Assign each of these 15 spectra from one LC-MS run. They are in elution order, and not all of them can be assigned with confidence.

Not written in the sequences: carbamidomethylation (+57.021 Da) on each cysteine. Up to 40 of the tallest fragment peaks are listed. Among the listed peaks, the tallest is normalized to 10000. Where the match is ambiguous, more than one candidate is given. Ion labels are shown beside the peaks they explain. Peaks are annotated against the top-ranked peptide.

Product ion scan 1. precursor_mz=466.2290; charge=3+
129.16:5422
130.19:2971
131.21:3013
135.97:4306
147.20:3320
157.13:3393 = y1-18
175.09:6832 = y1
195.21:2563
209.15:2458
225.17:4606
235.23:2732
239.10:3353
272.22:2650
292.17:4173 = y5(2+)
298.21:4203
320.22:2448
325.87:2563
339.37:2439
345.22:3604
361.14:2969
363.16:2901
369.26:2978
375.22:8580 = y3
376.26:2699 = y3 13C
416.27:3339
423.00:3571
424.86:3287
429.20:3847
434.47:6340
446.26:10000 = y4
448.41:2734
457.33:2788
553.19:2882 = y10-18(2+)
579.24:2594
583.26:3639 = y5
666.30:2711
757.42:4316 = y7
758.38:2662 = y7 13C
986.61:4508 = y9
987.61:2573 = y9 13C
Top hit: LCHTQSSHASLR
Confidence: 0.99

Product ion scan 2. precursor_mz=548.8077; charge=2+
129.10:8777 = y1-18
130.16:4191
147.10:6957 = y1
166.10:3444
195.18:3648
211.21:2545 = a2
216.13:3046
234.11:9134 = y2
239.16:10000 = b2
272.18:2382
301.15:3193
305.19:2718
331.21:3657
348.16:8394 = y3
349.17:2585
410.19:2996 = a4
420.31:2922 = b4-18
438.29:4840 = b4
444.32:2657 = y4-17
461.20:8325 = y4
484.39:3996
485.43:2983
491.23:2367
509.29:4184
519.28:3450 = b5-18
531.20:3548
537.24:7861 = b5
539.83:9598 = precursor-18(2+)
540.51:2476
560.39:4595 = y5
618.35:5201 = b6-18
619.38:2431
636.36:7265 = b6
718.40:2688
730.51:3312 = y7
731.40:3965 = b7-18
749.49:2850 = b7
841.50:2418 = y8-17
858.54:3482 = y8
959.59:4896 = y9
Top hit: HTQAVVLNSK
Confidence: 0.99

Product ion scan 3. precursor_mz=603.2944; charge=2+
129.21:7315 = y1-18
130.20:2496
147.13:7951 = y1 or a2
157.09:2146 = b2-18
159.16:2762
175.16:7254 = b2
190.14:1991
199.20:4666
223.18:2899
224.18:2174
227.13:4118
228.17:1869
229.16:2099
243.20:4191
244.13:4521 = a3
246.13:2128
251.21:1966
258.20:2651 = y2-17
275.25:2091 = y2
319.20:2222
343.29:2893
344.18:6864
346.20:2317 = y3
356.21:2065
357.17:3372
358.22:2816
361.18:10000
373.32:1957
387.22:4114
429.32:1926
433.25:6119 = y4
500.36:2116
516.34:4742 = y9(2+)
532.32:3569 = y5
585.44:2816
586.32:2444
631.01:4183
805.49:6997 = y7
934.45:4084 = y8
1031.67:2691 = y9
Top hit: SSPECLVSAQK
Confidence: 0.99

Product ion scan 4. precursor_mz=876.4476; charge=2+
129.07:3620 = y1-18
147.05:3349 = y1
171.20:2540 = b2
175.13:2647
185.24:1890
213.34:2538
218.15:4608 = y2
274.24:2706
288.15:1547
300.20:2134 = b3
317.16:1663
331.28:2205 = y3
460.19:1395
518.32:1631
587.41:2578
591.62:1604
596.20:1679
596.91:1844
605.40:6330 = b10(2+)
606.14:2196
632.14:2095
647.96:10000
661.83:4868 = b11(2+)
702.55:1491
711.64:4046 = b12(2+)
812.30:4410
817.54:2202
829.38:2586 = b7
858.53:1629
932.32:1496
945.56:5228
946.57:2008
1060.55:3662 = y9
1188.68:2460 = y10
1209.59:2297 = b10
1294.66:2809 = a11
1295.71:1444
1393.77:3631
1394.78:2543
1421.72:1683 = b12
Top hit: LGETYKDHENIVIAK, carrying a sodium ion in place of a proton (+21.982 Da) at an undetermined site
Confidence: 0.90

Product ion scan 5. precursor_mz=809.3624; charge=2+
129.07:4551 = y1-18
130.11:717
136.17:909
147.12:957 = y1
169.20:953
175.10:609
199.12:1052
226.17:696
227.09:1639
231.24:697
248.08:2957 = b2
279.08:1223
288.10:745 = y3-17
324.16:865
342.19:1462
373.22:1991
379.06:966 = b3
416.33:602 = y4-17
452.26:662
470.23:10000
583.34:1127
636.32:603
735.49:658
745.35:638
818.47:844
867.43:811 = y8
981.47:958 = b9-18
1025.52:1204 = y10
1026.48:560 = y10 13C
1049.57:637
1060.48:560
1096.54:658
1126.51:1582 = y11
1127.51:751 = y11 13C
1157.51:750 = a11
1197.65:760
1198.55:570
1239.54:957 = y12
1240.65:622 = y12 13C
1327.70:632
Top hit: SCMLTGTPESVQSAK, carrying a sodium ion in place of a proton (+21.982 Da) at an undetermined site
Confidence: 0.40
Alternatives: anything else, 0.60

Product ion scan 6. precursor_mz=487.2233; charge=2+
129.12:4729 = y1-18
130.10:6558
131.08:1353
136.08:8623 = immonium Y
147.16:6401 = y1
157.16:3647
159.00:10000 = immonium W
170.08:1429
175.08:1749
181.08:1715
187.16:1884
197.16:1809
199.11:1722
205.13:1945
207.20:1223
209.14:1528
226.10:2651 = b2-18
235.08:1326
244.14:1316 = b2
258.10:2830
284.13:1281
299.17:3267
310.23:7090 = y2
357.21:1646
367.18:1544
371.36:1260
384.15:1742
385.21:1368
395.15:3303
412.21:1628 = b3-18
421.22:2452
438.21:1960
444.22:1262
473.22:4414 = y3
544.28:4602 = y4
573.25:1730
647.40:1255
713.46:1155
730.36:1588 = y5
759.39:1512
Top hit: ENWAYYK
Confidence: 0.99

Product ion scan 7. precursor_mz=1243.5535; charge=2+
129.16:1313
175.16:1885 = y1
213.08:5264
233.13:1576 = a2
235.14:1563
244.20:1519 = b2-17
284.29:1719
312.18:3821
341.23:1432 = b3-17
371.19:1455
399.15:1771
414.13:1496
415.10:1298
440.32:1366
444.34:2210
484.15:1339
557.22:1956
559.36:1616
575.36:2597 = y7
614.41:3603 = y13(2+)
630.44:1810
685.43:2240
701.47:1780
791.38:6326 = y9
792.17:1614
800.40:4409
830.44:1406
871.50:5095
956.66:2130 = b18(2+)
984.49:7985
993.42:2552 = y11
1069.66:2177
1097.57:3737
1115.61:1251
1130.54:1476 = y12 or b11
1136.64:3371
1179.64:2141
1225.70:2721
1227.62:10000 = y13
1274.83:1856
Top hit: FLPDVSASSPEEPHSDSEGAGSGAR
Confidence: 0.90

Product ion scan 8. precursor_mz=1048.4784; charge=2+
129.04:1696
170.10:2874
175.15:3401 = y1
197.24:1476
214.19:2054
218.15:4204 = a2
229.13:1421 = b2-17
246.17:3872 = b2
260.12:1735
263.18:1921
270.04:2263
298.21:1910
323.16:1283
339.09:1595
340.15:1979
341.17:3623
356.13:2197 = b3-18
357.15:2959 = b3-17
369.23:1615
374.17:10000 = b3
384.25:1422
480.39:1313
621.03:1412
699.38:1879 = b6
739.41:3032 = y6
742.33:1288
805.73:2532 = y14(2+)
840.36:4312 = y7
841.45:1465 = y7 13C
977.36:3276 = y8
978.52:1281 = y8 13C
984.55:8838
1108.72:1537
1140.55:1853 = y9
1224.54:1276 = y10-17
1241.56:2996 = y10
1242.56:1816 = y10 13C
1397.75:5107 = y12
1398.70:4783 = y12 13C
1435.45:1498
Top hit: NMQLPN(deam)GVTYHTGTYQDR
Confidence: 0.98

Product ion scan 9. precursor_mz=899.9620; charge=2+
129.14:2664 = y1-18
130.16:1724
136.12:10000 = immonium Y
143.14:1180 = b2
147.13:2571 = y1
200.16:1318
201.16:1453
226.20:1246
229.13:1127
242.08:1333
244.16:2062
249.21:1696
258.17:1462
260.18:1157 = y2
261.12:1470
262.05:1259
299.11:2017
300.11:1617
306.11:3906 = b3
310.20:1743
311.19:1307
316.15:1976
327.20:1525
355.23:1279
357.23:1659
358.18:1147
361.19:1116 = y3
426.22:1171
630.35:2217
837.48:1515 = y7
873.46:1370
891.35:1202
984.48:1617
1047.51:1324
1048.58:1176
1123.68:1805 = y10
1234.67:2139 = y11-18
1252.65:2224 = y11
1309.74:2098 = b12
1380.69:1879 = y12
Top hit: AAYLQETGKPLDETLK + a sodium ion in place of a proton (+21.982 Da) (site open)
Confidence: 0.90

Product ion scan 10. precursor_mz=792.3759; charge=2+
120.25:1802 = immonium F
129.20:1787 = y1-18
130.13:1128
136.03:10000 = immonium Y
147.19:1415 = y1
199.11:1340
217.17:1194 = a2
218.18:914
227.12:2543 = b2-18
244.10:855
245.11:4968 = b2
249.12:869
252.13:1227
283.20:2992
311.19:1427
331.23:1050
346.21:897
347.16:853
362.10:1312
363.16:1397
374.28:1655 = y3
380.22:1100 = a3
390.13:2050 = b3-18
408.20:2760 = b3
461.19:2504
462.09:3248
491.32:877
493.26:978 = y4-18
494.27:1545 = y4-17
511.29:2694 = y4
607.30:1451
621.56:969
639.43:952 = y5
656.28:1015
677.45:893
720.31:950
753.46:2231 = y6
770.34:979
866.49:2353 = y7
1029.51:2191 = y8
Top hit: EDYFYLNQHNLK
Confidence: 0.99

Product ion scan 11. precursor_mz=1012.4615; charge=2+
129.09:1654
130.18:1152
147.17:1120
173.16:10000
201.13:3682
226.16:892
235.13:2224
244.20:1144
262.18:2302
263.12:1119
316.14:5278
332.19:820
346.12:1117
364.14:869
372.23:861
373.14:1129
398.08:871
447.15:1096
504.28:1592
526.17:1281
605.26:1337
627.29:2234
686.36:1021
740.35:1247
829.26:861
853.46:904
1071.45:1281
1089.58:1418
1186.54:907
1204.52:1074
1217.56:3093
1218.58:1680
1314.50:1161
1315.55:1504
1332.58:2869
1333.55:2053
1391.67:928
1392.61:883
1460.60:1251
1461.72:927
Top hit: no reliable match

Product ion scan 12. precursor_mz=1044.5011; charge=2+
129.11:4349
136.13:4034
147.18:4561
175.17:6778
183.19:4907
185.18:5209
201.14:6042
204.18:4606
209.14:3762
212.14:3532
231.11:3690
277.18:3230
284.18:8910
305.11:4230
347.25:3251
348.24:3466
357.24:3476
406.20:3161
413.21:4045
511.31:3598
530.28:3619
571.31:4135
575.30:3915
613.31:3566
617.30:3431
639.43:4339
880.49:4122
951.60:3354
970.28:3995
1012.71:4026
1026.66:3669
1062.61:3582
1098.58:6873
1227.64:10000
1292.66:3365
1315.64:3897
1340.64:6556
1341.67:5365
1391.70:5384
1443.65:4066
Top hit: no reliable match

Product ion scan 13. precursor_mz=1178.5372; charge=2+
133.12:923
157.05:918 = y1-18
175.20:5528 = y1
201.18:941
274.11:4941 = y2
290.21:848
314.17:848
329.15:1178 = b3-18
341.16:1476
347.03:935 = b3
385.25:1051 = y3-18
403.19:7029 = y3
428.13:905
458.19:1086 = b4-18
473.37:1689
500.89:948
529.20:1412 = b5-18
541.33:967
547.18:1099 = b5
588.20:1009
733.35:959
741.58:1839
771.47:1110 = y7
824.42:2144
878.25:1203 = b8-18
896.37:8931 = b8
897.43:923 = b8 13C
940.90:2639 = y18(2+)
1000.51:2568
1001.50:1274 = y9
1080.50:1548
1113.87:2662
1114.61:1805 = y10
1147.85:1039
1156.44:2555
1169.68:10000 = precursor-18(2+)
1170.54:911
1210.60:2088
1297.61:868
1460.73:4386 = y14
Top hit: EGCEAIVDTGTSLMVGPVDEVR with a sodium ion in place of a proton (+21.982 Da) (unlocalised)
Confidence: 0.90

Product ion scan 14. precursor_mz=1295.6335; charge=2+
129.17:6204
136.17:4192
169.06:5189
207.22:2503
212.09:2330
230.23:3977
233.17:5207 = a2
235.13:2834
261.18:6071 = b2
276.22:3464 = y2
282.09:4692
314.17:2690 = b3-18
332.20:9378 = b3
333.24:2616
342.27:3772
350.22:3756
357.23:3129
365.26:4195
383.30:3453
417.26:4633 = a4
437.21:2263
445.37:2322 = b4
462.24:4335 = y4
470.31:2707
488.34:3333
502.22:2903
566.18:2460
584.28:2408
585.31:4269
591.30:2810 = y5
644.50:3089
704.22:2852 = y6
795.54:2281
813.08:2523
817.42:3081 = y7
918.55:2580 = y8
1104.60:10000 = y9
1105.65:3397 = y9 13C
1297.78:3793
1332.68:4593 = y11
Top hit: YPALTKPEN(deam)QDIDWTLLEGETR
Confidence: 0.60
Alternatives: YPALTKPENQ(deam)DIDWTLLEGETR, 0.20; anything else, 0.20
Same sequence; the site is what is uncertain.

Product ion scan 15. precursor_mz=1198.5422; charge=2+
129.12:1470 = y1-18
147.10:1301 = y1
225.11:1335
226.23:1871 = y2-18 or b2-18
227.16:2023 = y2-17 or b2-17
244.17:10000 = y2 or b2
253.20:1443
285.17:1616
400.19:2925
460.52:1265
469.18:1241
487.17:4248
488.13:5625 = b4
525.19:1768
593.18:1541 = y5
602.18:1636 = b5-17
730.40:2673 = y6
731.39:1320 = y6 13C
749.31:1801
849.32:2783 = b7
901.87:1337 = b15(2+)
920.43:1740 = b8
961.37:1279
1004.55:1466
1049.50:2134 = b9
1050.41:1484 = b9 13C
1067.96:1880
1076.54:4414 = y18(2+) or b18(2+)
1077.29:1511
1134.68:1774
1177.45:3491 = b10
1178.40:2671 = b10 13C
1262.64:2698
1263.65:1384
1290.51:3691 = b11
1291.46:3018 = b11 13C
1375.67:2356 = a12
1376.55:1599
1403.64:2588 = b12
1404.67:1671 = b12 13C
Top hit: SREDMTEAEQIIFDHFSDPK isolated at M+1
Confidence: 0.99

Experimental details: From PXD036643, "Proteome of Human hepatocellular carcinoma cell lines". Species: Homo sapiens. Conditions of this sample: run type: fraction series; strain: HCCLM3; material: cultured cells; health: hepatocellular carcinoma; medium: DMEM with 10% fetal bovine serum; extract: whole-cell lysate tryptic peptides, high-pH reversed-phase fractionated; fraction: 3. Digestion of the proteins employed trypsin. Note that the data were acquired on Q Exactive HF with HCD fragmentation. Fragment masses are of low resolution, good to about 0.5 m/z.